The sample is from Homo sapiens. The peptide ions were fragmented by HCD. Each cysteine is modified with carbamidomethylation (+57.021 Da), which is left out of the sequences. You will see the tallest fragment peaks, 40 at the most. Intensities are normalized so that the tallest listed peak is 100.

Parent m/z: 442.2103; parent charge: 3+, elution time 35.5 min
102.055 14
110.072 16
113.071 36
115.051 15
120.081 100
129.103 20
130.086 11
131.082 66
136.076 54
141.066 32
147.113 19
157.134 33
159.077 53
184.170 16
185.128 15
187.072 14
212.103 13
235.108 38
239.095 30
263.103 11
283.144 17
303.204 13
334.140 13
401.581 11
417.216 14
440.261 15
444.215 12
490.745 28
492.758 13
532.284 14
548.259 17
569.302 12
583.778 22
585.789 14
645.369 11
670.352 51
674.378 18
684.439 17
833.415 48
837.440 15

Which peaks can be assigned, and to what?
147.11 = y1 +K, 303.20 = y3 +GV, 440.26 = y4 +H, 569.30 = y5 +E, 670.35 = y6 +T, 833.42 = y7 +Y, 417.22 = y7(2+), 490.75 = y8(2+) +F, 548.26 = y9(2+) +D, 583.78 = y10(2+) +A, 159.08 = b2 +GT, 129.10 = y1-H2O, 130.09 = y1-NH3, 141.07 = b2-H2O, 212.10 = b3-H2O, 131.08 = a2, 187.07 = AD internal, 235.11 = DF-CO internal, 263.10 = DF internal, 334.14 = ADF internal, 102.06 = imm. E, 110.07 = imm. H, 120.08 = imm. F, 136.08 = imm. Y

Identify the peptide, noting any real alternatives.
GTADFYTEHGVK - 99%

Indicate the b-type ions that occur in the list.
b2.

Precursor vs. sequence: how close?
Theory gives m/z 442.2105; the error is then -0.3 ppm.

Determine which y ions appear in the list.
y1, y3, y4, y5, y6, y7, y8, y9 and y10.